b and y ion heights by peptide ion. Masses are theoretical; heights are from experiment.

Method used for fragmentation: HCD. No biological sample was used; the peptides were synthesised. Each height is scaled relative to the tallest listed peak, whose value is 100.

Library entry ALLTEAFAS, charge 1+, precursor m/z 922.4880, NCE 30
[185.128,100] (b2)
[298.213,82] (b3)
[399.260,43] (b4)
[528.303,41] (b5)
[599.340,84] (b6)
[746.408,27] (b7)

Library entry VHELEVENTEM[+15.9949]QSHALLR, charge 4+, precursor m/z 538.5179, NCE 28
[175.119,9] (y1)
[237.135,18] (b2)
[288.203,6] (y2)
[304.656,7] (b5²⁺)
[305.195,3] (y5²⁺)
[348.711,4] (y6²⁺)
[354.190,2] (b6²⁺)
[366.177,18] (b3)
[401.205,6] (y10³⁺)
[401.287,7] (y3)
[412.741,4] (y7²⁺)
[418.711,3] (b7²⁺)
[439.219,3] (y11³⁺)
[472.324,13] (y4)
[479.261,16] (b4)
[486.258,31] (y8²⁺)
[526.256,5] (b9²⁺)
[550.779,35] (y9²⁺)
[601.303,47] (y10²⁺)
[608.304,100] (b5)
[609.383,5] (y5)
[658.325,62] (y11²⁺)
[696.415,10] (y6)
[707.372,57] (b6)
[722.846,16] (y12²⁺)
[772.380,3] (y13²⁺)
[824.474,8] (y7)
[836.415,18] (b7)
[950.458,5] (b8)
[971.509,4] (y8)
[1100.552,2] (y9)

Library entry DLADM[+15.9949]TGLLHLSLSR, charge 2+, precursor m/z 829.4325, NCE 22
[175.119,15] (y1)
[229.118,19] (b2)
[262.151,13] (y2)
[375.235,8] (y3)
[415.182,13] (b4)
[462.267,42] (y4)
[562.218,9] (b5)
[575.351,30] (y5)
[622.345,67] (y11²⁺)
[679.858,53] (y12²⁺)
[712.410,60] (y6)
[715.377,100] (y13²⁺)
[771.919,65] (y14²⁺)
[825.494,38] (y7)
[833.371,19] (b8)
[938.578,8] (y8)
[946.455,16] (b9)
[995.600,36] (y9)
[1083.514,24] (b10)
[1096.647,27] (y10)
[1196.598,30] (b11)
[1396.714,10] (b13)
[1483.746,9] (b14)

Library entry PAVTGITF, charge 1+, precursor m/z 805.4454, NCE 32
[166.086,2] (y1)
[169.097,71] (b2)
[267.134,35] (y2)
[268.166,74] (b3)
[369.213,36] (b4)
[380.218,3] (y3)
[426.235,100] (b5)
[538.287,8] (y5)
[539.319,44] (b6)
[637.356,2] (y6)
[640.366,15] (b7)

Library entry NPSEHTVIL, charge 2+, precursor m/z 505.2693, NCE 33
[132.102,100] (y1)
[212.103,15] (b2)
[245.186,94] (y2)
[283.122,5] (b5²⁺)
[299.135,2] (b3)
[333.646,52] (b6²⁺)
[383.180,18] (b7²⁺)
[428.178,7] (b4)
[448.248,11] (y8²⁺)
[565.237,29] (b5)
[666.284,90] (b6)
[765.353,89] (b7)
[798.436,4] (y7)
[878.437,20] (b8)

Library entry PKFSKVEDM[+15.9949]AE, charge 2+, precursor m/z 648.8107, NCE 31
[148.060,49] (y1)
[219.098,25] (y2)
[226.155,100] (b2)
[366.133,11] (y3)
[373.223,31] (b3)
[460.255,5] (b4)
[466.248,7] (b8²⁺)
[481.160,7] (y4)
[539.766,24] (b9²⁺)
[575.284,51] (b10²⁺)
[588.350,11] (b5)
[600.284,31] (y10²⁺)
[610.202,4] (y5)
[687.419,17] (b6)
[709.271,7] (y6)
[816.461,13] (b7)
[837.366,12] (y7)
[924.398,28] (y8)
[931.488,14] (b8)
[1071.466,67] (y9)
[1078.524,8] (b9)
[1149.561,5] (b10)
[1199.561,12] (y10)

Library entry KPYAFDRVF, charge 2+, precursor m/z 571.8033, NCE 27
[166.086,3] (y1)
[226.155,19] (b2)
[389.218,6] (b3)
[421.256,11] (y3)
[439.730,5] (b7²⁺)
[459.229,1] (y7²⁺)
[460.255,5] (b4)
[489.264,8] (b8²⁺)
[507.756,66] (y8²⁺)
[536.283,5] (y4)
[607.324,2] (b5)
[683.351,19] (y5)
[722.351,4] (b6)
[754.388,37] (y6)
[917.452,57] (y7)
[1014.504,100] (y8)

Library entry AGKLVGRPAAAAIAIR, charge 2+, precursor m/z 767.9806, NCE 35
[129.066,2] (b2)
[175.119,71] (y1)
[257.161,20] (b3)
[288.203,6] (y2)
[359.240,6] (y3)
[370.245,51] (b4)
[427.266,4] (y9²⁺)
[461.285,3] (b10²⁺)
[469.313,19] (b5)
[472.324,2] (y4)
[496.804,16] (b11²⁺)
[505.317,3] (y10²⁺)
[526.335,4] (b6)
[532.322,40] (b12²⁺)
[533.828,5] (y11²⁺)
[543.361,5] (y5)
[583.362,7] (y12²⁺)
[588.864,14] (b13²⁺)
[614.398,4] (y6)
[624.383,12] (b14²⁺)
[639.904,5] (y13²⁺)
[680.925,2] (b15²⁺)
[682.436,26] (b7)
[685.436,5] (y7)
[703.951,3] (y14²⁺)
[732.462,2] (y15²⁺)
[756.473,4] (y8)
[850.526,2] (b9)
[853.525,100] (y9)
[921.563,2] (b10)
[992.600,13] (b11)
[1063.637,24] (b12)
[1066.648,3] (y11)
[1176.721,10] (b13)
[1247.758,20] (b14)
[1360.842,14] (b15)

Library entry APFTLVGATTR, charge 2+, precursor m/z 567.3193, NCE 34
[169.097,41] (b2)
[175.119,7] (y1)
[276.167,1] (y2)
[316.166,11] (b3)
[377.214,5] (y3)
[417.213,14] (b4)
[448.251,8] (y4)
[505.273,87] (y5)
[530.297,9] (b5)
[531.801,24] (y10²⁺)
[604.341,100] (y6)
[629.366,5] (b6)
[686.387,1] (b7)
[717.425,61] (y7)
[818.473,86] (y8)
[858.472,2] (b9)
[965.541,63] (y9)
[1062.594,5] (y10)